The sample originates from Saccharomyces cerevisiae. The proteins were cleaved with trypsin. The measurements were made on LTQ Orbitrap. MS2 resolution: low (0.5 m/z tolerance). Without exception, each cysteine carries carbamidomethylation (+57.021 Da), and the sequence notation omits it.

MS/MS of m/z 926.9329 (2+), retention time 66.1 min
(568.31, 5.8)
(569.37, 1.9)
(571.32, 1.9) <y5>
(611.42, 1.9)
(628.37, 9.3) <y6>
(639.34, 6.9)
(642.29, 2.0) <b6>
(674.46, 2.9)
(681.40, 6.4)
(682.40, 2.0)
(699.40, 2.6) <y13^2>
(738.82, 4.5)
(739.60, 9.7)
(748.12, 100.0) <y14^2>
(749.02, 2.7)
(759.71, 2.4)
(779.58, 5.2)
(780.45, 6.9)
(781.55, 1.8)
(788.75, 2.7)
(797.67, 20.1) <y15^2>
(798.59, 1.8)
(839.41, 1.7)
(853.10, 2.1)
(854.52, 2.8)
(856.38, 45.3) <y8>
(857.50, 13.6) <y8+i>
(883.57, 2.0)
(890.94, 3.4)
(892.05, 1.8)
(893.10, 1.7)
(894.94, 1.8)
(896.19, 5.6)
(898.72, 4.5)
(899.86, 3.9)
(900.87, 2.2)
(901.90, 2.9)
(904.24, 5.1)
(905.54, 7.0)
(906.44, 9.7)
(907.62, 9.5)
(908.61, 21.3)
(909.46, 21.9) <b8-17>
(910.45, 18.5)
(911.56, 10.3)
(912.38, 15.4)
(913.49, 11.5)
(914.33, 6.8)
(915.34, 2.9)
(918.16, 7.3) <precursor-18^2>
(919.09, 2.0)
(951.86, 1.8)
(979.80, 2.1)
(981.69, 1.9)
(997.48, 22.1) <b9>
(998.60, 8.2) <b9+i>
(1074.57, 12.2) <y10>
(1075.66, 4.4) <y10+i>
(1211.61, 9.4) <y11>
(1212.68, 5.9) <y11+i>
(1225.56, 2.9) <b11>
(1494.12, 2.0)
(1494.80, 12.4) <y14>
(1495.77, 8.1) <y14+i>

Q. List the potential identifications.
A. MQVPGEHFAPMGPNGQR [secure]

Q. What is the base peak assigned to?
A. The signal at m/z 748.12 corresponds to y14^2, namely the last 14 residues (PGEHFAPMGPNGQR), charge 2+.

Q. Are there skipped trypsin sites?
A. There are none.